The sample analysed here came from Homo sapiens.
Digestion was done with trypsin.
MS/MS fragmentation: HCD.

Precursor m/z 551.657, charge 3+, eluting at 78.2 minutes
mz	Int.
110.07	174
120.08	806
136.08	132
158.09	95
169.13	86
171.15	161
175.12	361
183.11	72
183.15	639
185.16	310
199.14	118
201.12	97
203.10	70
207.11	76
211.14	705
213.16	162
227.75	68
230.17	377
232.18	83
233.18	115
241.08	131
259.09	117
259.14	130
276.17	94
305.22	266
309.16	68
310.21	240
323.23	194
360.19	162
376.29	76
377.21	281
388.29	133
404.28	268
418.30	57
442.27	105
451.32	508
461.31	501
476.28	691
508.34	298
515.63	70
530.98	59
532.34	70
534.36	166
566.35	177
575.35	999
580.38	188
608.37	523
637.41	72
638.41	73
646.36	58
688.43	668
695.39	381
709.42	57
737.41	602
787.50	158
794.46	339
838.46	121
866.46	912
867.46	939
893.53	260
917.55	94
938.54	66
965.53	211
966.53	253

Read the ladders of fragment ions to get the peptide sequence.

For precursor m/z 551.657 and charge 3+: neutral mass 1651.949 Da.

Reading the y ions from the C-terminus, with water plus a proton (19.018) as the start:
y1 175.12: +156.10 = R
y2 276.17: +101.05 = T
y3 377.21: +101.04 = T
y4 476.28: +99.07 = V
y5 575.35: +99.07 = V
y6 688.43: +113.08 = L/I
y7 787.50: +99.07 = V
Last y ion to whole peptide (MH+): 865.46 = an unread stretch

Reading the b ions from the N-terminus, with a proton (1.007) as the start:
b1 404.28: +403.27 = V with the terminal +304.21
b2 461.31: +57.03 = G
b3 608.37: +147.06 = F
b4 737.41: +129.04 = E
b5 866.46: +129.05 = E
b6 965.53: +99.07 = V

Answer: the peptide is [TMTpro]-VGFEEVIVVTTR, with calculated mass 1651.947 Da. The mass differences alone cannot distinguish L from I.

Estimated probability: 0.99
Fragment ions: y_5 575.35; b_5 iso1 867.46; b_5 866.46; immonium F 120.08; y_4 476.28; y_6 688.43; b_4 737.41; b_3 608.37; b_2 461.31; y_1 175.12; int VI-CO 185.16; y_3 377.21; b_1 404.28; cleaved tag 305.22; b_6 iso1 966.53; b_6 965.53; a_3 580.38; int VI 213.16; y_3-NH3 360.19; int VV-CO 171.15; y_7 787.50; int EE-H2O 241.08; y_2-NH3 259.14; a_5 838.46; int VV 199.14; int EE 259.09; int VT 201.12; y_1-NH3 158.09; y_2 276.17; a_1 376.29; int VT-H2O 183.11; int TT 203.10; a_4 709.42